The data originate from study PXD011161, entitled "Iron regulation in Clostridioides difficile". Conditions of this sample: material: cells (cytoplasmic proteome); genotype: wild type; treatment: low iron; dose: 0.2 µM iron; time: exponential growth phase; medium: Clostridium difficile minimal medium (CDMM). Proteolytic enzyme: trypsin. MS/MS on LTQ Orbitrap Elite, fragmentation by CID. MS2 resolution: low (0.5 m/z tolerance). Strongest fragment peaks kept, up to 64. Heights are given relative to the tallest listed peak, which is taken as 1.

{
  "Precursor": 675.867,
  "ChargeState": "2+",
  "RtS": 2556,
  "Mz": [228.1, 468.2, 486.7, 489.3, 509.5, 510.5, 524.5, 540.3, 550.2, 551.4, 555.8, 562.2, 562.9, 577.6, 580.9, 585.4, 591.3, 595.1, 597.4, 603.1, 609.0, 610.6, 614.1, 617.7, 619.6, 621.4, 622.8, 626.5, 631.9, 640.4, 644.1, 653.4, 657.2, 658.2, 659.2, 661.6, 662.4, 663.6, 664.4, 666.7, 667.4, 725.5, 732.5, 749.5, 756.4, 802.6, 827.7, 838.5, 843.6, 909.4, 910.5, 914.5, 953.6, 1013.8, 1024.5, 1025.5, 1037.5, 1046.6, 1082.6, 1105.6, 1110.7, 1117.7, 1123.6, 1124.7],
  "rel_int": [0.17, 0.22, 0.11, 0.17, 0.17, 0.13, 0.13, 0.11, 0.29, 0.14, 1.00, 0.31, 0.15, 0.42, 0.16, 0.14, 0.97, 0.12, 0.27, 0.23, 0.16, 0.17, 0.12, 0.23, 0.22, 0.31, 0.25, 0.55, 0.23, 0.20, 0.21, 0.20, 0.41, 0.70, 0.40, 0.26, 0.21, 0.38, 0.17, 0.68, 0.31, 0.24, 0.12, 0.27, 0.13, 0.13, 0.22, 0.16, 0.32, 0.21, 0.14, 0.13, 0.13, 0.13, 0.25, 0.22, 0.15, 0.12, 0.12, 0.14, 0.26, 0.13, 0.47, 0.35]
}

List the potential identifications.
{"VQVDALKEYASK": "secure, 99%"}

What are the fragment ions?
228.1,b2
468.2,y4
562.2,y10++
597.4,y5
626.5,b6 or y11++
666.7,precursor-H2O++
725.5,y6
838.5,y7
909.4,y8
910.5,y8 13C
1024.5,y9
1046.6,b9
1105.6,y10-H2O
1117.7,b10
1123.6,y10
1124.7,y10 13C

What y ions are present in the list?
y4, y5, y6, y7, y8, y9 and y10.

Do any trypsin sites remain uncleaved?
Yes: after K7 (1 in all).